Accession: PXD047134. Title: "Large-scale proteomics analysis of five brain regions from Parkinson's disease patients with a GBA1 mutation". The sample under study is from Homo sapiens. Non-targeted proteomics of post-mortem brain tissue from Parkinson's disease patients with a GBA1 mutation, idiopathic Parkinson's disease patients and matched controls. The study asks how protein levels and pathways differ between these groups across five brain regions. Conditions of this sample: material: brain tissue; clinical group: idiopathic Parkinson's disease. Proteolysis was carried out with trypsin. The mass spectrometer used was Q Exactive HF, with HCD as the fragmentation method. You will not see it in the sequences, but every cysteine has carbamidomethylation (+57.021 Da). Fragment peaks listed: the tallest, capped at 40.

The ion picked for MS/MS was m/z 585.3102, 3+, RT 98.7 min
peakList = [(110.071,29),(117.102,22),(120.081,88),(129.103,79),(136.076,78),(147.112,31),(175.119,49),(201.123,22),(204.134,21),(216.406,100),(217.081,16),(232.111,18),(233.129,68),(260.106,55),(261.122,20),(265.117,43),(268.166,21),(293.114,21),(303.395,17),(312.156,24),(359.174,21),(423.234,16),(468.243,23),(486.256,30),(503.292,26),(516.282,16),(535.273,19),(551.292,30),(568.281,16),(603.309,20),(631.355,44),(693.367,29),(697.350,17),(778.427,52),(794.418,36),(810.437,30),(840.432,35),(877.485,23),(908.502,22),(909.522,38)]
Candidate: PYVTKEELYQNLTR
Probability: 0.85
Modifications: none
Matched intensity: 23%
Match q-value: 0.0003
Protein: Spectrin alpha chain, non-erythrocytic 1 (SPTAN1, Q13813)
Residues: 2422-2435
Precursor neutral mass: 1752.909 Da
Assigned peaks: imm(Y) (136.076), y1 (175.119), a2 (233.129), b2 (261.122), y4 (503.292), y5 (631.355), y6 (794.418)